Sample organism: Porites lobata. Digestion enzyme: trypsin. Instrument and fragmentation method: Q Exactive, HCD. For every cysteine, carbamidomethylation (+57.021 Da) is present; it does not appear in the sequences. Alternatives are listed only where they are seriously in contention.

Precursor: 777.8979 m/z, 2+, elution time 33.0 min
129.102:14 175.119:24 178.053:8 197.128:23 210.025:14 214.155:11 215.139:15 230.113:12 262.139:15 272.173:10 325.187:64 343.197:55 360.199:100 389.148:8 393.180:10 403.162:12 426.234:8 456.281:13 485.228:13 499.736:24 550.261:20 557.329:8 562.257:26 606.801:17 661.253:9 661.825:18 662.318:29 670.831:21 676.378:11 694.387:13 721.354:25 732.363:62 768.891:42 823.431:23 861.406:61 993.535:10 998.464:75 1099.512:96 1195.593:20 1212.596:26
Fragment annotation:
* 175.119 = y1+ +R
* 360.199 = y3+ +GQ
* 562.257 = y5+ +SD
* 732.363 = y7+ +GI
* 861.406 = y8+ +E
* 998.464 = y9+ +H
* 499.736 = y9++
* 1099.512 = y10+ +T
* 550.261 = y10++
* 1212.596 = y11+ +I
* 606.801 = y11++
* 670.831 = y12++ +Q
* 721.354 = y13++ +T
* 215.139 = b2+ +LT
* 343.197 = b3+ +Q
* 456.281 = b4+ +I
* 557.329 = b5+ +T
* 694.387 = b6+ +H
* 823.431 = b7+ +E
* 993.535 = b9+ +GI
* 1195.593 = b11+ +SD
* 661.825 = y12-H2O++
* 662.318 = y12-NH3++
* 197.128 = b2-H2O+
* 325.187 = b3-H2O+
* 676.378 = b6-H2O+
* 768.891 = precursor-H2O++
* 230.113 = int. TQ
First choice: LTQITHEGISDGQR
Reliability: 99%
Elemental formula: C64H107N21O24
Calculated monoisotopic mass: 1553.7798 Da
Explained intensity: 88%
Bond coverage: 10 of 13
Observed mass: 1553.781 Da
Stretches of unproven order: G8-I9, S10-D11, G12-Q13